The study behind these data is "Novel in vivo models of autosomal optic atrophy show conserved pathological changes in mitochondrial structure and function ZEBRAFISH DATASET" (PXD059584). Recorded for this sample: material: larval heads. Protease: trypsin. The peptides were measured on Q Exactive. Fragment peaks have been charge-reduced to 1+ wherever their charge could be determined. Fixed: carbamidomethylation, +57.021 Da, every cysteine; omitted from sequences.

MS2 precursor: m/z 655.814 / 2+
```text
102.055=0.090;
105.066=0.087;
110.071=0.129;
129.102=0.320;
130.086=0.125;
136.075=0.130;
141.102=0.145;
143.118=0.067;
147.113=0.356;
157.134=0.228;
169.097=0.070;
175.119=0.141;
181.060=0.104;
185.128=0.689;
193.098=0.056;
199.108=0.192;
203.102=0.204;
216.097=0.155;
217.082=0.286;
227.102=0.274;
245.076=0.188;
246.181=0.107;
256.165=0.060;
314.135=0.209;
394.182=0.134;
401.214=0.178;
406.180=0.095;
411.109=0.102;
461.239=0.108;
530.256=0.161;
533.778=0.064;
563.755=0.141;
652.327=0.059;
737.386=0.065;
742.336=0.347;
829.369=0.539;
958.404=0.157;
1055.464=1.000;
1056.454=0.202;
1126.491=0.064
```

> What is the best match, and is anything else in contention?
{"IAAPESPDEPER": "almost certain"}

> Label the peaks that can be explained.
102.055 is immonium E, 141.102 is AP-CO internal, 157.134 is a2, 169.097 is AP internal, 175.119 is y1, 185.128 is b2, 199.108 is PE-CO internal, 217.082 is ES internal, 227.102 is PE internal, 245.076 is DE internal, 256.165 is b3, 314.135 is PES internal, 401.214 is y3, 406.180 is y7-H2O++, 530.256 is y4, 563.755 is y10++, 742.336 is y6, 829.369 is y7, 958.404 is y8, 1055.464 is y9, 1126.491 is y10

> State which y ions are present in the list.
y1, y3, y4, y6, y7, y8, y9 and y10.